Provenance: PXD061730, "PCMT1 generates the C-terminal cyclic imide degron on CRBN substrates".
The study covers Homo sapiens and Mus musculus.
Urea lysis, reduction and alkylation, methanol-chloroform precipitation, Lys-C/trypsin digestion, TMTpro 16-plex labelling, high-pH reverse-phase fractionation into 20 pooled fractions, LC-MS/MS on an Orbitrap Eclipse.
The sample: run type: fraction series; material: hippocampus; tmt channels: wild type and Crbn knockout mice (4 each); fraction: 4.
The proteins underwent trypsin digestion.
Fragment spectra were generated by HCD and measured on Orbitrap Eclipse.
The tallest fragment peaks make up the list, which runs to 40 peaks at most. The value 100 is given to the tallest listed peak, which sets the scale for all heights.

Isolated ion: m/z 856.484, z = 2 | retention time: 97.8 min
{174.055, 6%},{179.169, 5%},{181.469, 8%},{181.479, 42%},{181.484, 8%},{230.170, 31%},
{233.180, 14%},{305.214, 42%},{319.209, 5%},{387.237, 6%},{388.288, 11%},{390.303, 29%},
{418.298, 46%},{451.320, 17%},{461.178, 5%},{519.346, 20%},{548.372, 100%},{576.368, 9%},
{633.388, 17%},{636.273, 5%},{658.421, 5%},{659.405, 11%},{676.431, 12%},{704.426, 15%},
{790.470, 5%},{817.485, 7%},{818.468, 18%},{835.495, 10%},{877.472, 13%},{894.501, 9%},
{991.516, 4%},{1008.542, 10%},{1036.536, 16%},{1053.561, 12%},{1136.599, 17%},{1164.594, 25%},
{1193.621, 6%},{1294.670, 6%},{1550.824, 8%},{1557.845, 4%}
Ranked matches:
#1 [TMTpro]-LTGGANW[Dioxidation]QPK[TMTpro] (strong, 90%)
Explained intensity: 71% | Bond coverage: 9 of 9 | Observed mass: 1710.953 Da | Stretches of unproven order: none
Explained peaks:
ion	m/z
tag ion	305.214
a1+	390.303
b1+	418.298
y1+	451.320
int NW[Dioxidation]Q	461.178
b2+	519.346
y2+	548.372
b3+	576.368
b4+	633.388
y3-H2O+	658.421
y3-NH3+	659.405
y3+	676.431
b5+	704.426
a6+	790.470
b6+	818.468
y4-NH3+	877.472
y4+	894.501
y5-NH3+	991.516
y5+	1008.542
b7+	1036.536
y7+	1136.599
b8+	1164.594
y8+	1193.621
y9+	1294.670